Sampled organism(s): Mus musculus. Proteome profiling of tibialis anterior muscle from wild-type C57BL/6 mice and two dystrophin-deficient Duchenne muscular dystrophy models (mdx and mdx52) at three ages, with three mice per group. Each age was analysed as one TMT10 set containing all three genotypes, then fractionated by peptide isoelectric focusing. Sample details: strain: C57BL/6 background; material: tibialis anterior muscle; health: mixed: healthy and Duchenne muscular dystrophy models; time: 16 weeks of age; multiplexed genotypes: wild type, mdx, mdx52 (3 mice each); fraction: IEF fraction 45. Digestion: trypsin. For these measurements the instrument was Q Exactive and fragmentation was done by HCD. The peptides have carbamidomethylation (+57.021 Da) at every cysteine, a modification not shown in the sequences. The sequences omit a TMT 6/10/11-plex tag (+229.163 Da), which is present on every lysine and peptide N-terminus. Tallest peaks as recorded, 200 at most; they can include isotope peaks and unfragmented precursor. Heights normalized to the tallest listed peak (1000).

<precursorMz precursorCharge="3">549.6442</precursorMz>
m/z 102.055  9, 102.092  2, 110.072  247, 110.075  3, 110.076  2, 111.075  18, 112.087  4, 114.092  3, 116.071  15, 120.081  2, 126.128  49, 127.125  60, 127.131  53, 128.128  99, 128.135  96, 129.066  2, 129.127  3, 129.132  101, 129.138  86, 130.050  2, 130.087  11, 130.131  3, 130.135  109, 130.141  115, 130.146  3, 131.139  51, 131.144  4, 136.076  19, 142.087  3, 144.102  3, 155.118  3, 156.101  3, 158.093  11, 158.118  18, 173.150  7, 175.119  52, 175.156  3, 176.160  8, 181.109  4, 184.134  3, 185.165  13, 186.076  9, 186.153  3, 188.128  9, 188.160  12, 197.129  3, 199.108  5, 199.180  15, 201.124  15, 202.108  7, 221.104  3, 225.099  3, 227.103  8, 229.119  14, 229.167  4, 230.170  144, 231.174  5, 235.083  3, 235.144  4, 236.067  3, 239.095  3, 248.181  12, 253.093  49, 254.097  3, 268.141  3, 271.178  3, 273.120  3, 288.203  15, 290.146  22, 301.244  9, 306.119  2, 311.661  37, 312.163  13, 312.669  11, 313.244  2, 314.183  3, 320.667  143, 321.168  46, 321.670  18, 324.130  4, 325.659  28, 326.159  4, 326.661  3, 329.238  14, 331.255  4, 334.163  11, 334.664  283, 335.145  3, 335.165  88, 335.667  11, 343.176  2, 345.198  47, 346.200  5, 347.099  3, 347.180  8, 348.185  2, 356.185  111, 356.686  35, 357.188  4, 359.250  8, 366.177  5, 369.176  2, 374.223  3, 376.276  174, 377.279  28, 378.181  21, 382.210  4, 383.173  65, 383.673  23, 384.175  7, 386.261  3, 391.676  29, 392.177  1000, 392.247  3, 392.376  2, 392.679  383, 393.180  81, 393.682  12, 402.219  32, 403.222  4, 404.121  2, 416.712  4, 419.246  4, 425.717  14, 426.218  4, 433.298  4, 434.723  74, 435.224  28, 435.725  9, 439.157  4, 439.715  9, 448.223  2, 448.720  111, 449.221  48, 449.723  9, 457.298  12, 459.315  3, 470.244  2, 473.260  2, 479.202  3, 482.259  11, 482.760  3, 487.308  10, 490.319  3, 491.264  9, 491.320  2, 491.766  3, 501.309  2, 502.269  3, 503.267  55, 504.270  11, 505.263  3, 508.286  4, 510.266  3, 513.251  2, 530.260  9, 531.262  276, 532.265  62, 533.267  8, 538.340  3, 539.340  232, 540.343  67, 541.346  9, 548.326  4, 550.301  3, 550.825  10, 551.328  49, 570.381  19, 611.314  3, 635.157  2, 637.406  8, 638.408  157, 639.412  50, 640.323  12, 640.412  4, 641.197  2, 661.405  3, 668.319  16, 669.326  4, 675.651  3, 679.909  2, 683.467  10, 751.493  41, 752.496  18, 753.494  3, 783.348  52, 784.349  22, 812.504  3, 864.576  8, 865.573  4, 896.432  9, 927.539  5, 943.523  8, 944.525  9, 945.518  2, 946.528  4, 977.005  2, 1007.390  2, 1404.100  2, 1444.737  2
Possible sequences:
  DGEHDLIVYK - high, 99%
PTMs: only the fixed ones
Chemical formula: C69[13C]8H121N15[15N]2O22
Explained intensity: 80%
Bond coverage: 9 of 9
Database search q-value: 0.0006
From protein: Dedicator of cytokinesis protein 1 (Dock1, Q8BUR4)
Residues: 546-555
Measured neutral mass: 1645.911 Da
Stretches of unproven order: none
Explained peaks:
392.177  b5(2+)
392.679  b5(2+) isotope
334.664  b4(2+)
531.262  b3
110.072  imm H
539.340  y2
376.276  y1
638.408  y3
230.170  tag ion
130.141  tag reporter
448.720  b6(2+)
130.135  tag reporter
129.132  tag reporter
128.128  tag reporter
128.135  tag reporter
335.165  b4(2+) isotope
129.138  tag reporter
393.180  b5(2+) 2nd isotope
540.343  y2 isotope
383.173  b5-H2O(2+)
532.265  b3 isotope
127.125  tag reporter
503.267  a3
127.131  tag reporter
783.348  b5
131.139  tag reporter
639.412  y3 isotope
253.093  internal-HD
126.128  tag reporter
449.221  b6(2+) isotope
345.198  b1
751.493  y4
402.219  b2
377.279  y1 isotope
325.659  b4-H2O(2+)
383.673  b5-H2O(2+) isotope
784.349  b5 isotope
136.076  imm Y
752.496  y4 isotope
111.075  imm H isotope
668.319  b4
201.124  internal-DL-CO
229.119  internal-DL
393.682  b5(2+) 3rd isotope
640.323  a4
335.667  b4(2+) 2nd isotope
504.270  a3 isotope
896.432  b6
439.715  b6-H2O(2+)
449.723  b6(2+) 2nd isotope
541.346  y2 2nd isotope
102.055  imm E
359.250  y1-NH3
533.267  b3 2nd isotope
864.576  y5
384.175  b5-H2O(2+) 2nd isotope
346.200  b1 isotope
231.174  tag ion isotope
366.177  internal-HDL
865.573  y5 isotope
640.412  y3 2nd isotope
439.157  internal-GEHD
324.130  internal-GEH
403.222  b2 isotope
131.144  tag reporter
326.159  b4-H2O(2+) isotope
669.326  b4 isotope
225.099  internal-HD-CO
130.131  tag reporter
326.661  b4-H2O(2+) 2nd isotope
374.223  a2
505.263  b7(2+)
753.494  y4 2nd isotope
129.127  tag reporter
130.146  tag reporter
254.097  internal-HD isotope
513.251  b3-H2O
306.119  internal-GEH-H2O